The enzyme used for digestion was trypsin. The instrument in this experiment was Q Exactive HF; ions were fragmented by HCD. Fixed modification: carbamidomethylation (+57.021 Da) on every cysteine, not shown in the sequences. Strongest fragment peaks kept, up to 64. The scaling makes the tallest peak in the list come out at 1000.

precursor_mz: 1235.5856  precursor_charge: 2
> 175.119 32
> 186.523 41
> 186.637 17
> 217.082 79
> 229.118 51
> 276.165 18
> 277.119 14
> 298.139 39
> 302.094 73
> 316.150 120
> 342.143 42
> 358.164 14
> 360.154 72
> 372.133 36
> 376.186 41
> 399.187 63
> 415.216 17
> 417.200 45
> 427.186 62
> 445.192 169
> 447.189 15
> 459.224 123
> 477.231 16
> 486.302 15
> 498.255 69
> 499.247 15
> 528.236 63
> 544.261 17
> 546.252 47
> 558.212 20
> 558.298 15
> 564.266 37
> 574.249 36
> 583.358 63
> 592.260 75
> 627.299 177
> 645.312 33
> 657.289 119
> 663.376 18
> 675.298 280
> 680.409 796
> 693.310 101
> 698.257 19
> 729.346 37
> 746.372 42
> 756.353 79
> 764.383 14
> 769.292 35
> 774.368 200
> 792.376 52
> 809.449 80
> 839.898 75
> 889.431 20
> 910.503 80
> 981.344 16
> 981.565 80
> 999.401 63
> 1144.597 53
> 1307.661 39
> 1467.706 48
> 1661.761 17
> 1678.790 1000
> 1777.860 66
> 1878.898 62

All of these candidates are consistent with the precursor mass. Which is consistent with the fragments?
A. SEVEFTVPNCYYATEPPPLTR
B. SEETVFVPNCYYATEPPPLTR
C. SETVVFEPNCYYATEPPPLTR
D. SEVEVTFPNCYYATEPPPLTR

A, namely SEVEFTVPNCYYATEPPPLTR.

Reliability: 0.99
Ions assigned: 1678.790 [y14], 680.409 [y6], 675.298 [b6-H2O], 774.368 [b7-H2O], 445.192 [b4], 316.150 [b3], 693.310 [b6], 910.503 [y8], 809.449 [y7], 217.082 [b2], 592.260 [b5], 839.898 [y14(2+)], 1777.860 [y15], 399.187 [internal ATEP], 583.358 [y5], 1878.898 [y16], 427.186 [b4-H2O], 1144.597 [y10], 792.376 [b7], 229.118 [internal EV], 1467.706 [y12], 417.200 [a4], 376.186 [internal VEF], 1307.661 [y11], 298.139 [b3-H2O], 564.266 [a5], 372.133 [internal PNC], 574.249 [b5-H2O], 769.292 [internal PNCYYA], 175.119 [y1], 889.431 [b8], 698.257 [internal PNCYY], 276.165 [y2], 663.376 [y6-NH3], 1661.761 [y14-NH3], 477.231 [internal VEFT], 486.302 [y4], 277.119 [internal EF], 764.383 [a7]